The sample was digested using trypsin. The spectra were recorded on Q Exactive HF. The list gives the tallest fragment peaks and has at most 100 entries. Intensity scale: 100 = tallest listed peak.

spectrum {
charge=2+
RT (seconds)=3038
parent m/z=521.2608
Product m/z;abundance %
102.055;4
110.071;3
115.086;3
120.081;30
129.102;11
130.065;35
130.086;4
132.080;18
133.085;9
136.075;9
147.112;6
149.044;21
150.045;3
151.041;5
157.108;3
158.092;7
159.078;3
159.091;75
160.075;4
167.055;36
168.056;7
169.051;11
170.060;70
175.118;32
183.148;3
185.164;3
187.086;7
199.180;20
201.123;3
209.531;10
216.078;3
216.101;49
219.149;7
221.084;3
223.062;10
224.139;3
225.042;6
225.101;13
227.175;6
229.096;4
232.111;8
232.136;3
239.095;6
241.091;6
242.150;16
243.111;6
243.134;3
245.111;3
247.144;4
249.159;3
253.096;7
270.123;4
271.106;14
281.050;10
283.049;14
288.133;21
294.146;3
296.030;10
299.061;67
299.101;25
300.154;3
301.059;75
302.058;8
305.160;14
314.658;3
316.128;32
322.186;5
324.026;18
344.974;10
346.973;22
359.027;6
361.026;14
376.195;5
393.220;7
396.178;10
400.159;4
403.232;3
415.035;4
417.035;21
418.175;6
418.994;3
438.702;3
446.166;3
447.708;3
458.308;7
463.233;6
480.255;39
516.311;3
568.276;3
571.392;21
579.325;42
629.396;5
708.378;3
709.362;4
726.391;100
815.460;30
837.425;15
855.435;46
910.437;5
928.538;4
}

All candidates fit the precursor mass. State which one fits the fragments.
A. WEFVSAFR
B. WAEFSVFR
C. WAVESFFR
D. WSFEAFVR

The answer is A. Series b and y, matched ions: 8 for A, 3 for B, 3 for C and 2 for D.

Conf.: 99%
Annotation: 102.055 imm. E, 120.081 imm. F, 157.108 y1-H2O, 158.092 y1-NH3, 159.091 imm. W, 175.118 y1, 288.133 a2, 305.160 y2-NH3, 316.128 b2, 322.186 y2, 376.195 y3-NH3, 393.220 y3, 463.233 y4-NH3, 480.255 y4, 579.325 y5, 708.378 y6-H2O, 709.362 y6-NH3, 726.391 y6, 837.425 y7-H2O, 855.435 y7